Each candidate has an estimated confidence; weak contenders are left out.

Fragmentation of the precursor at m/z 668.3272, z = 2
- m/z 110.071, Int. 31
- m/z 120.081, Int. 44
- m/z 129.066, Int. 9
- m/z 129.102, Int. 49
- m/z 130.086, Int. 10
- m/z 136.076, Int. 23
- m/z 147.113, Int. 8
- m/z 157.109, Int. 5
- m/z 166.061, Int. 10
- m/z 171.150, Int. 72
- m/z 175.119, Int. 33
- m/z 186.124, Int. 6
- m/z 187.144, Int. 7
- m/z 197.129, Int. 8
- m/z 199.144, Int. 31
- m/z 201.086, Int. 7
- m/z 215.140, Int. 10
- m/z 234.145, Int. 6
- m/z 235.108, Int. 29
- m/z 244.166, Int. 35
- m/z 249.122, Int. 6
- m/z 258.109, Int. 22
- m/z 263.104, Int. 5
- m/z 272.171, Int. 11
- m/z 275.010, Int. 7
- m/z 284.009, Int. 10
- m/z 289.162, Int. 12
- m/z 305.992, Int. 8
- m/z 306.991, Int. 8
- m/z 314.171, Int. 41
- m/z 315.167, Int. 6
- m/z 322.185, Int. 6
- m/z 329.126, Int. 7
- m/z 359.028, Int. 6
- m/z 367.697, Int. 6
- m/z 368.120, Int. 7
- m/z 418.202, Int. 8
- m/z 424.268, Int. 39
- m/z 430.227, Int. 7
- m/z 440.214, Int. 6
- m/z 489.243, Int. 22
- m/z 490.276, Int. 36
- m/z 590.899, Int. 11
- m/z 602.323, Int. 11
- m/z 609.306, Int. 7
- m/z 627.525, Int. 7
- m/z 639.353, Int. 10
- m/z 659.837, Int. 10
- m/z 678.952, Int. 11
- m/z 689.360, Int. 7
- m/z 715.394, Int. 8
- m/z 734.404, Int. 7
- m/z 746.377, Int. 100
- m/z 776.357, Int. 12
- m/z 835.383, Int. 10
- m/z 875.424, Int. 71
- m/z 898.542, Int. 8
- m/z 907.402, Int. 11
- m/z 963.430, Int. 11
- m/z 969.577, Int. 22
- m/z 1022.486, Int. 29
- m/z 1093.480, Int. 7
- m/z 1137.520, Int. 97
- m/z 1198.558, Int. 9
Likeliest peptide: VVDFEGSLAENR (0.90)
Modified residues: none | Molecular formula: C57H90N16O21 | Calculated monoisotopic mass: 1334.6466 Da | Share of listed intensity explained: 52% | Protein: MutS protein homolog 5 (MSH5, O43196) | Measured neutral mass: 1334.640 Da | Residues whose order the peaks leave open: none
Peaks accounted for: 175.119: y1, 289.162: y2, 418.202: y3, 489.243: y4, 602.323: y5, 689.360: y6, 746.377: y7, 875.424: y8, 1022.486: y9, 1137.520: y10, 199.144: b2, 314.171: b3, 157.109: y1-H2O, 171.150: a2, 201.086: int(AE), 235.108: int(DF-CO), 263.104: int(DF), 120.081: Imm-F

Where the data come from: Organism: Homo sapiens. Digestion enzyme: trypsin. How were the ions fragmented? By HCD.